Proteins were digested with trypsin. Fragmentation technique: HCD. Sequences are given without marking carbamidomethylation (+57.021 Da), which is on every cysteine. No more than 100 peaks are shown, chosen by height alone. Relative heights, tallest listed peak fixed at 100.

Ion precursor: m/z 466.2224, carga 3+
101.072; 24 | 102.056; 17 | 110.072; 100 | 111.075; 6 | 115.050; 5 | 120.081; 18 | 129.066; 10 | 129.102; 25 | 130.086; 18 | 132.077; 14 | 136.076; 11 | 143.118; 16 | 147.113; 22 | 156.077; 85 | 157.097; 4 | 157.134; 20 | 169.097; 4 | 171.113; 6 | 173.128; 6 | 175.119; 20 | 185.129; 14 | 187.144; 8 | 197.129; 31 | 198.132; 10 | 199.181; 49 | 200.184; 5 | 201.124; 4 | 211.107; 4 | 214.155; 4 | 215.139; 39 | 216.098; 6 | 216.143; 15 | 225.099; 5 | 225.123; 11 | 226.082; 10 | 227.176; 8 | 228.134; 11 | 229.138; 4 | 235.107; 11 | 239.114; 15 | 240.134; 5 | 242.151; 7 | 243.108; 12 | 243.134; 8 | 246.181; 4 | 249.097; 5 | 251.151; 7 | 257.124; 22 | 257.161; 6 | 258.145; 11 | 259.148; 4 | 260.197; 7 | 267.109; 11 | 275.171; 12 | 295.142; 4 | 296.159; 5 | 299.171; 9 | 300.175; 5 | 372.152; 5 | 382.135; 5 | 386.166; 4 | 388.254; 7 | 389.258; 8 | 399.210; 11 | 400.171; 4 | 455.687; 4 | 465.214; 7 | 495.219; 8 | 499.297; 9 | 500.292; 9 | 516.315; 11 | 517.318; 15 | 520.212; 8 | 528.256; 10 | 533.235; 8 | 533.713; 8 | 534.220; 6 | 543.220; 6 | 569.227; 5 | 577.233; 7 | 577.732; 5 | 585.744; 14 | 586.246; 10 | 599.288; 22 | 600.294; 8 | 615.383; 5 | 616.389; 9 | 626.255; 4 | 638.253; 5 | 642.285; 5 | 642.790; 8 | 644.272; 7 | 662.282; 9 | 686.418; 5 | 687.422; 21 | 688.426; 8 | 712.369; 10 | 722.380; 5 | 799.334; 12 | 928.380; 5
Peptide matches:
1. LLNQEHEFETH - confident, 99%
Modifications: none
Chemical formula: C61H89N17O21
Calculated monoisotopic mass: 1395.6419 Da
Matched intensity: 40%
Backbone bonds with an ion: 9 of 10
Precursor neutral mass: 1395.645 Da
Residues whose order the peaks leave open: N3-Q4
Interpreted peaks: 156.077 y1; 257.124 y2; 129.066 y2++; 386.166 y3; 533.235 y4; 662.282 y5; 799.334 y6; 400.171 y6++; 928.380 y7; 585.744 y9++; 642.285 y10++; 227.176 b2; 239.114 y2-H2O; 644.272 y5-H2O; 455.687 y7-H2O++; 520.212 y8-NH3++; 577.233 y9-NH3++; 199.181 a2; 372.152 int NQE; 543.220 int EHEF; 101.072 imm Q; 102.056 imm E; 110.072 imm H; 120.081 imm F; 111.075 imm H M+1; 200.184 a2 M+1; 577.732 y9-NH3++ M+1; 586.246 y9++ M+1; 642.790 y10++ M+1